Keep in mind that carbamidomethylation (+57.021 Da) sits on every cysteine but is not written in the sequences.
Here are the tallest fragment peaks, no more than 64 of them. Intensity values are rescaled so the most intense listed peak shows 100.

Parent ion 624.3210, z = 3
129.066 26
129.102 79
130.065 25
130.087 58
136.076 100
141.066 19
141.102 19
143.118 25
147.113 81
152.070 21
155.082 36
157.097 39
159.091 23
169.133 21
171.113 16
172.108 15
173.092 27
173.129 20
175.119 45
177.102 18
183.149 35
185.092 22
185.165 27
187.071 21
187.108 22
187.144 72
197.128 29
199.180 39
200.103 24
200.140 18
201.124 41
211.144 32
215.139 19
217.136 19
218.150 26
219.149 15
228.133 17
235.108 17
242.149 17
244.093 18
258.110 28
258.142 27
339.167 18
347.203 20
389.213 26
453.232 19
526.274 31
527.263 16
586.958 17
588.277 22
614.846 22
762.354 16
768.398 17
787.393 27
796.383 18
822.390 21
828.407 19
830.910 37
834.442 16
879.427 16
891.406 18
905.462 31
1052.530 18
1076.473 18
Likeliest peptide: IPSSSSFLFHEIHNQK (almost certain)
Mods: none | Calculated mass: 1869.9373 Da | Matched intensity: 32% | Bond coverage: 9 of 15 | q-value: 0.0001 | Protein: ABC transporter domain-containing protein (pmp-5, H2L034) | Species: Caenorhabditis elegans | Residues whose order the peaks leave open: S4-L8, E11-I12, N14-Q15
Annotation: y(1)-H2O at 129.102, y(1)-NH3 at 130.087, y(1) at 147.113, a(2) at 183.149, b(2) at 211.144, y(2)-NH3 at 258.142, y(3) at 389.213, y(7)++ at 453.232, y(4) at 526.274, int(LFHE) at 527.263, y(6) at 768.398, y(13)++ at 787.393, y(14)-NH3++ at 822.390, y(14)++ at 830.910, y(15)++ at 879.427, y(7) at 905.462, y(8) at 1052.530

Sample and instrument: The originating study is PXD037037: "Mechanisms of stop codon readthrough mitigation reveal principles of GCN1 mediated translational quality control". Species listed for the study: Caenorhabditis elegans and Homo sapiens. enzyme=trypsin. Instrument: Q Exactive HF, HCD.